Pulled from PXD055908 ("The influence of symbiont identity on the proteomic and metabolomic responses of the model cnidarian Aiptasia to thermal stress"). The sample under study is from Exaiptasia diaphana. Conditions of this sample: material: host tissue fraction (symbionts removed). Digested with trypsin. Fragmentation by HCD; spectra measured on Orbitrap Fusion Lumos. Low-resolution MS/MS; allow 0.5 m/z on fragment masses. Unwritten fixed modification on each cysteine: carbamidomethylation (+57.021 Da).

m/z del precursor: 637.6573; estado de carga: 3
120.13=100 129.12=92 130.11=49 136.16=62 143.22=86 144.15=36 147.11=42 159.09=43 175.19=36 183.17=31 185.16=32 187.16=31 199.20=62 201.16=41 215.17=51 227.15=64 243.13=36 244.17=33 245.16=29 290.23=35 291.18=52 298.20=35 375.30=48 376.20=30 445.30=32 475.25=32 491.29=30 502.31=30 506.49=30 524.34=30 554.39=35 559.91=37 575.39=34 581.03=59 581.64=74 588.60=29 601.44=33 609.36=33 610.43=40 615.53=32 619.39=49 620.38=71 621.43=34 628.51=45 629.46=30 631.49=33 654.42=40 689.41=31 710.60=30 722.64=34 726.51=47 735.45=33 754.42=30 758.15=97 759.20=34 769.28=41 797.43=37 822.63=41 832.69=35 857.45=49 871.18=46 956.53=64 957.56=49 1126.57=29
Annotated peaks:
* 120.13 = imm F
* 129.12 = y1-18
* 143.22 = a2
* 147.11 = y1
* 506.49 = y8^2+
* 554.39 = y4
* 615.53 = b12^2+
* 620.38 = y10^2+
* 722.64 = y12^2+
* 758.15 = y13^2+
* 797.43 = y6
* 822.63 = y14^2+
* 871.18 = y15^2+
* 1126.57 = y9
Potential peptides: {"GIPEAGFLDDVDKFM(+15.99)LK": "99%"}
Formula: C87H135N19O27S; Calculated monoisotopic mass: 1909.9496 Da; Mass error: +0.3 ppm; Explained intensity: 28%; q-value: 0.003; Protein match: Prefoldin subunit 3 (A0A913Y2X0); Location: 30-46; Species: Exaiptasia diaphana; Precursor neutral mass: 1909.950 Da; Order taken from the database: G1-I2, G6-F7, D10-V11, F14-L16